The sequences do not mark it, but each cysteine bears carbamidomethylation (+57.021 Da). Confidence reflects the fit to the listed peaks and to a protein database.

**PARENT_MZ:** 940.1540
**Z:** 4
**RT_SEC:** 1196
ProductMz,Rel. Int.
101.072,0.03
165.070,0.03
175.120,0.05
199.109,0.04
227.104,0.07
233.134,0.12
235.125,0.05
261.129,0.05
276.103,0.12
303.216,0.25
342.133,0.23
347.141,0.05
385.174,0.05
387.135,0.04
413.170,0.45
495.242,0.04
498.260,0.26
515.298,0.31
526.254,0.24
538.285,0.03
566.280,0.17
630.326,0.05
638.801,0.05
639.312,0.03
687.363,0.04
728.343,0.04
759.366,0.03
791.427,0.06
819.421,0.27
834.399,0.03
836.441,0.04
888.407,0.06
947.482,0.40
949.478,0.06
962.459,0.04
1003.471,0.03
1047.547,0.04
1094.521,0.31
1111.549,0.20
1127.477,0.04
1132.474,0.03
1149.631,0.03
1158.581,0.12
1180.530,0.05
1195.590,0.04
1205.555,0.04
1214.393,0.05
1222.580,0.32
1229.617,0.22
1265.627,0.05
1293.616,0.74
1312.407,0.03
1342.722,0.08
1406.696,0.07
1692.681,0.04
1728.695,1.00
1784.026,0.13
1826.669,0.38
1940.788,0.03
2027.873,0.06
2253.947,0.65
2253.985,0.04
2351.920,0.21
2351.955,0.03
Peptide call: M[Oxidation]LPHAPGVQM[Oxidation]QAIPEDAIPEES[Phospho]GDEDEEDPDKR, probability 99%
Modified residues: oxidation on M1, oxidation on M10 and phosphorylation on S22
Mass error: +1.6 ppm
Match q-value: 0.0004
Protein's organism: Mus musculus
Precursor neutral mass: 3756.587 Da
Order taken from the database: M1-L2, P3-H4, P6-V8, P14-I18, P19-D24, E25-D26, P30-D31
Interpreted peaks: 175.120 (y1 +R); 303.216 (y2 +K); 515.298 (y4 +PD); 630.326 (y5 +D); 759.366 (y6 +E); 888.407 (y7 +E); 1132.474 (y9 +ED); 1826.669 (y15); 2351.920 (y20); 261.129 (b2 +M[Oxidation]L); 495.242 (b4 +PH); 566.280 (b5 +A); 819.421 (b8 +PGV); 947.482 (b9 +Q); 1094.521 (b10 +M[Oxidation]); 1222.580 (b11 +Q); 1293.616 (b12 +A); 1406.696 (b13 +I); 1728.695 (y15-H3PO4); 2253.947 (y20-H3PO4); 1127.477 (y20-H3PO4²⁺); 1158.581 (b11-CH4SO); 1205.555 (b11-NH3); 1229.617 (b12-CH4SO); 638.801 (b12-NH3²⁺); 233.134 (a2); 538.285 (a5); 791.427 (a8); 1265.627 (a12); 199.109 (int PE-CO); 227.104 (int PE); 276.103 (int QM[Oxidation]); 342.133 (int PED); 347.141 (int M[Oxidation]QA); 413.170 (int PEDA); 526.254 (int PEDAI); 101.072 (Imm-Q)

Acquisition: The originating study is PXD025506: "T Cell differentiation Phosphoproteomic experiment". The origin of the sample is Mus musculus. The study asks how T cell receptor, TGF-beta receptor and IL-6 receptor signals combine to shape early kinase signalling during regulatory T cell versus Th17 induction. D10.G4.1 mouse CD4+ T cells were left unactivated or stimulated for 10 min with combinations of CD3/CD28 beads, TGF-beta1 and IL-6 (four biological replicates), and phosphopeptides were quantified label-free. Cells lysed in SDS, S-trap digestion with trypsin, C18 desalting, Fe-NTA phosphopeptide enrichment on AssayMAP Bravo; nanoACQUITY C18 100-min gradient, Q Exactive positive mode DDA, PEAKS label-free quantitation. Recorded for this sample: strain: D10.G4.1 T cell line; material: CD4+ T cells; time: 10 min; medium: RPMI 1640 with 10% fetal bovine serum and IL-2; extract: Fe-NTA phosphopeptide enrichment of tryptic digest. Proteolysis was carried out with trypsin. Acquisition was done on Q Exactive HF.